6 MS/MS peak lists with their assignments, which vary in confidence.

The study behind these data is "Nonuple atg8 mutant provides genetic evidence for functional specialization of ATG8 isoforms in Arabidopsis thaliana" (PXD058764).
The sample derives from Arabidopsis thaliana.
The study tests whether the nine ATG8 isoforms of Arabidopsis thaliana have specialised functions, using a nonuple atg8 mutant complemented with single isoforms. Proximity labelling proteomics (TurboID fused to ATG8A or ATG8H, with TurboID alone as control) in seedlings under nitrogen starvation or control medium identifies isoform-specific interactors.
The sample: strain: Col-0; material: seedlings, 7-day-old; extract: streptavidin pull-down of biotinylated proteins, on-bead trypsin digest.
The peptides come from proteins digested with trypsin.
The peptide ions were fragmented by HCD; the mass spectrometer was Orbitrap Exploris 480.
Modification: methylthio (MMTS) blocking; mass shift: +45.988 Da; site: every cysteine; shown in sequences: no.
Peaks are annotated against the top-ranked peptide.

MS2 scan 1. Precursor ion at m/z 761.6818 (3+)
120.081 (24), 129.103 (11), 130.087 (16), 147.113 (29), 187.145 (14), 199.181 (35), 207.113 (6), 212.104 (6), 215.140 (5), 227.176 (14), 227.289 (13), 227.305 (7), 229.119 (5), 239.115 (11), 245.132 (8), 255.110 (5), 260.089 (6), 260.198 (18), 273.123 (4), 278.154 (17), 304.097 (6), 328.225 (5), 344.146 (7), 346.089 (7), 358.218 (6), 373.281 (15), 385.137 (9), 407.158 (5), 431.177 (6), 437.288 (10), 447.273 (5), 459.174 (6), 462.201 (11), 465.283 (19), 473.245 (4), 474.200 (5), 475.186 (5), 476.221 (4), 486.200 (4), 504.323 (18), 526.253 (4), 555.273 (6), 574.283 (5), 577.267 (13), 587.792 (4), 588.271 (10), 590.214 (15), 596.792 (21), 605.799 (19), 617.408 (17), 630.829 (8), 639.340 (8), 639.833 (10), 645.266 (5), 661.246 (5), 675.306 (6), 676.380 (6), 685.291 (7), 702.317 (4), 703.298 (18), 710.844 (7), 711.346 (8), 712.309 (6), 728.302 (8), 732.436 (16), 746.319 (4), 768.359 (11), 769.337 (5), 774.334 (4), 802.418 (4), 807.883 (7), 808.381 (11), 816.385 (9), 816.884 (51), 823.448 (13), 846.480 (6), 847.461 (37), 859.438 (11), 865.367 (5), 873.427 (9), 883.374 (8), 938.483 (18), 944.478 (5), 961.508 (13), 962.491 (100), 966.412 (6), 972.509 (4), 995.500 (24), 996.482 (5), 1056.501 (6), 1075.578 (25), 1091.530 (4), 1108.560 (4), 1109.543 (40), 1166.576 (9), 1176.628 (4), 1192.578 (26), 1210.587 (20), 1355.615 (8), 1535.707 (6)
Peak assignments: no ion series assigned
Matches: not identified

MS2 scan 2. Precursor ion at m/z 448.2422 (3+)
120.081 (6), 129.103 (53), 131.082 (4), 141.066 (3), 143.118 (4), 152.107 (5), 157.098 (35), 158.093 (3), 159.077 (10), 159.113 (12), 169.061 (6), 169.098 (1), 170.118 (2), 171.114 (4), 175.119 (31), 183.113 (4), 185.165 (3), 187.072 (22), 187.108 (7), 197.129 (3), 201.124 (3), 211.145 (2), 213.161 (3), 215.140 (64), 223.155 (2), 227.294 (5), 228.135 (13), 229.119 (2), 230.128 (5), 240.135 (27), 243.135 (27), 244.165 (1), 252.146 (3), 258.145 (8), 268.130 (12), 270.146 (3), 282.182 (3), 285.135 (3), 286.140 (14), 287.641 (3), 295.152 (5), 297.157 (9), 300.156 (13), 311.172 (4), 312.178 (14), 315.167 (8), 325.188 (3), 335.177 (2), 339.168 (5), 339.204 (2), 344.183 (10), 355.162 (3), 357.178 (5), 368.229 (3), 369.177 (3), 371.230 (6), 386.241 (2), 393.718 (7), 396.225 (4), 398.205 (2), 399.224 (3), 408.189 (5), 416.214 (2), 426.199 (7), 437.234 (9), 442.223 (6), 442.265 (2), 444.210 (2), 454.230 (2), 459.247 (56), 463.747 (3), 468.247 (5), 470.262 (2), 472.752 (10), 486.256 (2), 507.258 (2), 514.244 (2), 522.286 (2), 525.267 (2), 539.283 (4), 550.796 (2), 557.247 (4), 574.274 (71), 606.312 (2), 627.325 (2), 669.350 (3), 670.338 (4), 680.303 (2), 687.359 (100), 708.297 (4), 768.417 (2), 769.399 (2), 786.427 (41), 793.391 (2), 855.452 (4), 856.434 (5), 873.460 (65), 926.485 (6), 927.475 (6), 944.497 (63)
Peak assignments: no ion series assigned
Matches: no confident match

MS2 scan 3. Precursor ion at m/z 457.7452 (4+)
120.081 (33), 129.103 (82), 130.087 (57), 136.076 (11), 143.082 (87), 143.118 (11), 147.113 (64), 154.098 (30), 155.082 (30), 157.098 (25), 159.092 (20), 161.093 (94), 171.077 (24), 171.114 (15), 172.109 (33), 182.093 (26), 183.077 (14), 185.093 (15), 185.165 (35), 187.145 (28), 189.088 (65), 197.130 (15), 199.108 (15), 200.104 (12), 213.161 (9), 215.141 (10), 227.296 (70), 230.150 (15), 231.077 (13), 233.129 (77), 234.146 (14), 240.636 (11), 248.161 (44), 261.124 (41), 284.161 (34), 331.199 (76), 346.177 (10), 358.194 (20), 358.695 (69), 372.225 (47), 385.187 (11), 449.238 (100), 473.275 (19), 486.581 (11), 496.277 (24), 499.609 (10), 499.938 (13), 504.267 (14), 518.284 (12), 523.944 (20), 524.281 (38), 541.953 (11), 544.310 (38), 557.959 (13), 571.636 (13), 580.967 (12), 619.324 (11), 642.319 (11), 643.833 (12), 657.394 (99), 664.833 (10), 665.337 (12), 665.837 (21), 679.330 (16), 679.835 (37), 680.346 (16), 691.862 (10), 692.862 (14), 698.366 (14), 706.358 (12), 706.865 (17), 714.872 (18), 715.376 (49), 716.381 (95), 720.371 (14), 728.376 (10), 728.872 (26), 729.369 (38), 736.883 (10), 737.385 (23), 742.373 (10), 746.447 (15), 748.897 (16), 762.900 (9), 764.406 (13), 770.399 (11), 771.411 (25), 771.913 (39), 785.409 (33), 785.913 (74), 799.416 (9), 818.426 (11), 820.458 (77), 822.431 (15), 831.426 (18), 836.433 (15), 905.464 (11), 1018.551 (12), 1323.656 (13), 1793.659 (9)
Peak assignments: no ion series assigned
Matches: unassigned

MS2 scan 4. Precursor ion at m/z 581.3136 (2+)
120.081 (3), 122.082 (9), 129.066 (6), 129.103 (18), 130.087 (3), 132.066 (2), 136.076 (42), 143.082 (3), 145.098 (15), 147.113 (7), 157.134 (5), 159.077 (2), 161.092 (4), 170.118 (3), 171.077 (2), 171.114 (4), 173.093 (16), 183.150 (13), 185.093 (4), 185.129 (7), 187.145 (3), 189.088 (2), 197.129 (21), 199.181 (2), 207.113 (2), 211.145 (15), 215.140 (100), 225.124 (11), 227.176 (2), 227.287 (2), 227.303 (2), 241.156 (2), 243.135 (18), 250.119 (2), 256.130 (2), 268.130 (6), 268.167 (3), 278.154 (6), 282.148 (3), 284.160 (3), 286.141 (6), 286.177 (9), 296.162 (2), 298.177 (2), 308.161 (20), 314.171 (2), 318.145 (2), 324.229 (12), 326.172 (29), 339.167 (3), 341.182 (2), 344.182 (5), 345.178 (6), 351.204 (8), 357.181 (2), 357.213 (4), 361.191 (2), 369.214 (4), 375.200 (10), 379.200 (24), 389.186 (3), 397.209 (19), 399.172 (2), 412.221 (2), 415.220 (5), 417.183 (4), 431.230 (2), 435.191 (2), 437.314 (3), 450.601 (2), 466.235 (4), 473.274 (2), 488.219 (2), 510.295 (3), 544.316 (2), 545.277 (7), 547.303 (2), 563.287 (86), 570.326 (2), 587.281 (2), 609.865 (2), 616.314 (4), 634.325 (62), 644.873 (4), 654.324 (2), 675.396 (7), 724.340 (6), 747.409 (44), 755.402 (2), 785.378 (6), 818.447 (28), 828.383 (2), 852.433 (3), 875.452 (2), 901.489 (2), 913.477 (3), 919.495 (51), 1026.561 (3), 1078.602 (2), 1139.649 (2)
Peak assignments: no ion series assigned
Matches: none found

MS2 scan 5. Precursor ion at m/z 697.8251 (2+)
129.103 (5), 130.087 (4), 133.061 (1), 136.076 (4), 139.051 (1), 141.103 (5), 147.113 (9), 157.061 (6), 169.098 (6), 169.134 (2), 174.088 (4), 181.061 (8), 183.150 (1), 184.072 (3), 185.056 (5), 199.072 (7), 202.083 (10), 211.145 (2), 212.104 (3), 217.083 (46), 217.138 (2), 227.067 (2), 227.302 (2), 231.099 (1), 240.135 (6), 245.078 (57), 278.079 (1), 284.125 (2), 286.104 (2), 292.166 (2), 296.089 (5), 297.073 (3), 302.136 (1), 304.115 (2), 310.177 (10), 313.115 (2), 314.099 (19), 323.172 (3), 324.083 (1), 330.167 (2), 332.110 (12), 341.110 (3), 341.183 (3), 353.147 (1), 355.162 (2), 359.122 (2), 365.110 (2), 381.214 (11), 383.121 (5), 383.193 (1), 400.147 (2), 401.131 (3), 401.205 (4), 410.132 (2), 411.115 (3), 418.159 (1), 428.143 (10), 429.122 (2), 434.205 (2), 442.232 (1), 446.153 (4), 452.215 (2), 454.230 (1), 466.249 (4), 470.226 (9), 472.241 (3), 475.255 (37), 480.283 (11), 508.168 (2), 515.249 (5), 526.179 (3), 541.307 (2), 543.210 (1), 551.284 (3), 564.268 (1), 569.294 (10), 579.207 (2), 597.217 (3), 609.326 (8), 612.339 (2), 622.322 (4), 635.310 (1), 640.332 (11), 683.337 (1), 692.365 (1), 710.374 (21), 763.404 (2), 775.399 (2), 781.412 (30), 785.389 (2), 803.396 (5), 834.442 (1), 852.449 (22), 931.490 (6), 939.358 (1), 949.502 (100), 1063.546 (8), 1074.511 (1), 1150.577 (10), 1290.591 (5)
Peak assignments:
147.113  y1 +K
609.326  y5
454.230  y8++ +PSN
1063.546  y10 +GV
1150.577  y11 +S
245.078  b2 +ED
332.110  b3 +S
129.103  y1-H2O
130.087  y1-NH3
227.067  b2-H2O
314.099  b3-H2O
217.083  a2
304.115  a3
341.183  int. SGVP
Matches:
  EDSGVPSNSDIFK - weak

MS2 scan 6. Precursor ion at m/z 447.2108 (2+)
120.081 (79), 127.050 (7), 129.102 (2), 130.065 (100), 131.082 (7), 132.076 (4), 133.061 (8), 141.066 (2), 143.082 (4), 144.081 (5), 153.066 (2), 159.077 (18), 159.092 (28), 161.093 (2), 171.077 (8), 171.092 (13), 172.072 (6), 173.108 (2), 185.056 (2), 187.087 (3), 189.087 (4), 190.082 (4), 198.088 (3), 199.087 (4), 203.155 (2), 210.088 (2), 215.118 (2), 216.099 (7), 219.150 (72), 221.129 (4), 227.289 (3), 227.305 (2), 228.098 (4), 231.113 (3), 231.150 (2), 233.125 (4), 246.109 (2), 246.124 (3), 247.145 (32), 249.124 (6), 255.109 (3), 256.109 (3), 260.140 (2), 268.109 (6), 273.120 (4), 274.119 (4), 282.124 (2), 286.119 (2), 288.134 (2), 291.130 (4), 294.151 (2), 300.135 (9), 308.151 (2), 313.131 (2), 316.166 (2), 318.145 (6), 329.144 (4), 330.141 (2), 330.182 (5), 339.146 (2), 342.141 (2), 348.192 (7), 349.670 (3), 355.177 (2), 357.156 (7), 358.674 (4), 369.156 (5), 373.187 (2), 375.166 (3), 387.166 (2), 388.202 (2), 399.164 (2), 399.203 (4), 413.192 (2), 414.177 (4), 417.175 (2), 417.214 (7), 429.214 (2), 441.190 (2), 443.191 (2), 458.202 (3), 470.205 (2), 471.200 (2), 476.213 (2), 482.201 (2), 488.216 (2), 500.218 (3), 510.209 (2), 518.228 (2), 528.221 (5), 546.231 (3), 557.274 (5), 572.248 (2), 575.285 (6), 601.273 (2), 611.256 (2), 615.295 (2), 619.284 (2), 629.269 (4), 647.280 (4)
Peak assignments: no ion series assigned
Matches: no confident match